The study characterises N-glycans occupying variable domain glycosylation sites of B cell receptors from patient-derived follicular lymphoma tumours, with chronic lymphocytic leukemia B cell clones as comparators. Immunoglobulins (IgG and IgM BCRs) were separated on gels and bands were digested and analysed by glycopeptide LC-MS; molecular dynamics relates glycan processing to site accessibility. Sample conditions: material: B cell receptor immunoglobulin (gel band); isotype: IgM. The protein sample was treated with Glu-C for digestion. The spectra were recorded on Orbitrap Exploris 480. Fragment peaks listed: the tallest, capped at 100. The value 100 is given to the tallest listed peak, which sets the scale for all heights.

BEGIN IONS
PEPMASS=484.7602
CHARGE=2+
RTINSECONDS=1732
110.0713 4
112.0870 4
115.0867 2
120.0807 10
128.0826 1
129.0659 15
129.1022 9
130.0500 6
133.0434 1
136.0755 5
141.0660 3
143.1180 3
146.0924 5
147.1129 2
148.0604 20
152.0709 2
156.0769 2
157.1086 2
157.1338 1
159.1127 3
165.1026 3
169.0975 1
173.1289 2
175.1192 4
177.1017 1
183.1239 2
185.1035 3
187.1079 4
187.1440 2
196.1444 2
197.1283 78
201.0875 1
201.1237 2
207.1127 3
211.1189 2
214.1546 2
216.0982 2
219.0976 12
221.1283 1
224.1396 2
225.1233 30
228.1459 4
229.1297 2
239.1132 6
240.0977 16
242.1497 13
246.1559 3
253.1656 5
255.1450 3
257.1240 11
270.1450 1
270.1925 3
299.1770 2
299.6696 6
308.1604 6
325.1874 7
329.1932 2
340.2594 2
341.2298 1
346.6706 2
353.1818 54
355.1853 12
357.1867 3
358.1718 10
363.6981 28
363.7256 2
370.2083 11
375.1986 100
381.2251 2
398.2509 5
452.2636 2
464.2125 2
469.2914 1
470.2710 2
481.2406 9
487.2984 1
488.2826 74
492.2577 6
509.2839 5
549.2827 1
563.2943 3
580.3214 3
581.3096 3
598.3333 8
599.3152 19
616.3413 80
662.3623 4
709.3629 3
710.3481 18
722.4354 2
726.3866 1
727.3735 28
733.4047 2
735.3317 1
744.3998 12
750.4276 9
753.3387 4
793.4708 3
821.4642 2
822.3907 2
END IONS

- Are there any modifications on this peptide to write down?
  The answer is yes: cyclisation to pyroglutamate on the N-terminus.

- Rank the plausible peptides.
  (pyro)-QLQQIRAE
Confidence: very high, 99%
Alternatives: none

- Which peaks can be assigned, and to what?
  112.0870  R-NH3 immonium
130.0500  y1-H2O
148.0604  y1
197.1283  a2
201.0875  y2-H2O
207.1127  b2-H2O
214.1546  int LQ-CO
219.0976  y2
225.1233  b2
228.1459  int RA
229.1297  int QQ-CO
242.1497  int LQ
257.1240  int QQ
270.1925  int IR
299.6696  y5-H2O++
325.1874  a3
341.2298  int IRA
353.1818  b3
357.1867  y3-H2O
358.1718  y3-NH3
363.6981  y6-H2O++
370.2083  int LQQ
375.1986  y3
398.2509  int QIR
464.2125  b4-NH3
469.2914  int QIRA
470.2710  y4-H2O
481.2406  b4
488.2826  y4
598.3333  y5-H2O
599.3152  y5-NH3
616.3413  y5
722.4354  a6
726.3866  y6-H2O
727.3735  y6-NH3
733.4047  b6-NH3
744.3998  y6
750.4276  b6
793.4708  a7
821.4642  b7

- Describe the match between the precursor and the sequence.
  The calculated m/z equals 484.7616; accordingly, the error equals -2.9 ppm.

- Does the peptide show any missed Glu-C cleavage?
  No, none.

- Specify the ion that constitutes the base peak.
  m/z 375.1986: y3, the last 3 residues (RAE), charge 1+.